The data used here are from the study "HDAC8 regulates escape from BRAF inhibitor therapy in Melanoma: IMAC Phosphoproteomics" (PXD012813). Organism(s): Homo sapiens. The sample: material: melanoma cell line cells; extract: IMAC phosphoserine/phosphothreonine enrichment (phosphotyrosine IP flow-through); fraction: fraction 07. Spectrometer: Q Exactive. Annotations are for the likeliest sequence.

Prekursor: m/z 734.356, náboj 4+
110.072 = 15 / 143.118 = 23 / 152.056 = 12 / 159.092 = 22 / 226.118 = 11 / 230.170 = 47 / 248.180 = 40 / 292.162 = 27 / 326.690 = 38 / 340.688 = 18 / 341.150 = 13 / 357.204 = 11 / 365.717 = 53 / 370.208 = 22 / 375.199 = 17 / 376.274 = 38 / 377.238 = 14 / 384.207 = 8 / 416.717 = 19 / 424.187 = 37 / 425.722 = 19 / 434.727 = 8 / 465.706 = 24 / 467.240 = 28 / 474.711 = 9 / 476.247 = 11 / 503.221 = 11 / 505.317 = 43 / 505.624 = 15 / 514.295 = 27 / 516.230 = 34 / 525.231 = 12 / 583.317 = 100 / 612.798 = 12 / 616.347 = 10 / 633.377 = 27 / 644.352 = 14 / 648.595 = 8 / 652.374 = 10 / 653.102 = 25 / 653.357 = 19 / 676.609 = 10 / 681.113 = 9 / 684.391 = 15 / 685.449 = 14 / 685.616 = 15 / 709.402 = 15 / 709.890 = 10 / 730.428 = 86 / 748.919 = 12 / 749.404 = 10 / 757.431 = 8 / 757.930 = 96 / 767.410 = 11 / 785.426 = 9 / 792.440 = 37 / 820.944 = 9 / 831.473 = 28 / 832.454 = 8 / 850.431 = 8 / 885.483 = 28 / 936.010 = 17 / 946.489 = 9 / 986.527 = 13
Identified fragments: 376.27 [y1 +K(+229.16)], 505.32 [y2 +E], 633.38 [y3 +Q], 730.43 [y4 +P], 365.72 [y4(2+)], 831.47 [y5 +T], 709.40 [y8(2+) +NK(+229.16)D], 757.93 [y9(2+) +P], 505.62 [y9(3+)], 377.24 [b1 +(+229.16)-F], 514.30 [b2 +H], 341.15 [b3(2+) +S(+79.97)], 616.35 [y3-NH3], 357.20 [y4-NH3(2+)], 748.92 [y9-H2O(2+)], 792.44 [y10-H3PO4(2+)], 885.48 [y11-H3PO4(2+)], 936.01 [y12-H3PO4(2+)], 986.53 [y13-H3PO4(2+)], 583.32 [b3-H3PO4], 292.16 [b3-H3PO4(2+)], 340.69 [b4-H3PO4(2+)], 384.21 [b5-H3PO4(2+)], 424.19 [b5-H2O(2+)], 434.73 [b6-H3PO4(2+)], 474.71 [b6-H2O(2+)], 525.23 [b7-H2O(2+)], 226.12 [internal PQ], 684.39 [internal PNK(+229.16)D], 785.43 [internal PNK(+229.16)DT], 110.07 [imm H], 159.09 [imm W], 230.17 [tag ion]
Shortlist:
  (+229.16)-FHS(+79.97)PSTTWS(+79.97)PNK(+229.16)DTPQEK(+229.16) [0.90]
Modifications: a TMT 6/10/11-plex tag on the N-terminus, phosphorylation on S3, phosphorylation on S9, a TMT 6/10/11-plex tag on K12 and a TMT 6/10/11-plex tag on K18
Molecular formula: C116[13C]12H197N28[15N]3O43P2
Calculated monoisotopic mass: 2933.3970 Da
Explained intensity: 64%
Cleavages seen: 10 of 17
Residues the ladder does not order: P4-S9, N11-D13